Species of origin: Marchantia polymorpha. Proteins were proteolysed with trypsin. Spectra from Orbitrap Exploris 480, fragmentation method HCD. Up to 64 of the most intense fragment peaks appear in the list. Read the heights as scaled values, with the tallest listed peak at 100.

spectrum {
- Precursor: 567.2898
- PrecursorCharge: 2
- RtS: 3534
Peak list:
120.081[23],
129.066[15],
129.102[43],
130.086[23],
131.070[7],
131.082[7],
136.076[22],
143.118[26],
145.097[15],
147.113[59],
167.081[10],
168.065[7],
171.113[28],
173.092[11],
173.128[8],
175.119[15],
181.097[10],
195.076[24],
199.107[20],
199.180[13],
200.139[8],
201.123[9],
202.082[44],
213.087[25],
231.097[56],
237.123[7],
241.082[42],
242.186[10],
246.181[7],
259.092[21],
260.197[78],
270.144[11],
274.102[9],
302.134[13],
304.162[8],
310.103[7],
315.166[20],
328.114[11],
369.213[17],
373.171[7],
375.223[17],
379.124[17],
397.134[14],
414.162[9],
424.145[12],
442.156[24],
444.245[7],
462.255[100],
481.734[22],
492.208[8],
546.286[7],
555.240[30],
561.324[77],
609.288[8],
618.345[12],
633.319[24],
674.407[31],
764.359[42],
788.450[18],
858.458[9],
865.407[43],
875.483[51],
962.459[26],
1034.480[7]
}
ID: EESNLVSDLK
Conf.: 90%
Mods: none
Chemical formula: C47H80N12O20
Calculated monoisotopic mass: 1132.5612 Da
Error: +3.4 ppm
Measured neutral mass: 1132.565 Da
Stretches of unproven order: none
Peak identities: 129.102 -> y(1)-H2O; 130.086 -> y(1)-NH3; 147.113 -> y(1); 202.082 -> internal-SN; 231.097 -> a(2); 241.082 -> b(2)-H2O; 242.186 -> y(2)-H2O; 259.092 -> b(2); 260.197 -> y(2); 302.134 -> internal-VSD; 315.166 -> internal-SNL; 328.114 -> b(3)-H2O; 375.223 -> y(3); 442.156 -> b(4)-H2O; 444.245 -> y(4)-H2O; 462.255 -> y(4); 555.240 -> b(5)-H2O; 561.324 -> y(5); 674.407 -> y(6); 788.450 -> y(7); 858.458 -> y(8)-NH3; 875.483 -> y(8)